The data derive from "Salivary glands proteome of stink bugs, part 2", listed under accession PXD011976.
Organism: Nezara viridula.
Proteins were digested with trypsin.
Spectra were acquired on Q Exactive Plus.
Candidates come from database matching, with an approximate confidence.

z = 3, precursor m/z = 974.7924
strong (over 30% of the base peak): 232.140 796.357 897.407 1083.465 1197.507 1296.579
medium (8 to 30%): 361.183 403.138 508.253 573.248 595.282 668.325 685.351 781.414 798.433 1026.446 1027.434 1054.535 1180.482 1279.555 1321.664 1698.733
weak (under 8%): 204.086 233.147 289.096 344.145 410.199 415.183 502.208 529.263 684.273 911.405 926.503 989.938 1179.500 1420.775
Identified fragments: y2 +GR at 232.140 | y3 +E at 361.183 | y4 +F at 508.253 | y5 +S at 595.282 | y7 +SN at 796.357 | y8 +T at 897.407 | y9 +E at 1026.446 | y10 +G at 1083.465 | y11 +N at 1197.507 | y12 +V at 1296.579 | b7 at 685.351 | b8 +I at 798.433 | y11-H2O at 1179.500 | y11-NH3 at 1180.482 | y12-NH3 at 1279.555 | y18-H2O²⁺ at 989.938 | b7-NH3 at 668.325 | b8-NH3 at 781.414 | b13-NH3 at 1321.664 | internal-C[Carbamidomethyl]Q at 289.096 | internal-NC[Carbamidomethyl]Q at 403.138 | internal-NC[Carbamidomethyl]QV at 502.208
Shortlist:
1. VGEATNLIQQGINC[Carbamidomethyl]QVNGETSNSFEGR, 99%
Modified residues: carbamidomethylation on C14; Precursor error: -0.7 ppm; Explained intensity: 85%; Cleavages seen: 12 of 26; From protein: Uncharacterized protein (NEZAVI_LOCUS5297, A0A9P0H4W3); Taxon: Nezara viridula; Neutral mass: 2921.355 Da; Order not fixed by the main ion series: V1-L7, Q9-Q15, S21-N22, G26-R27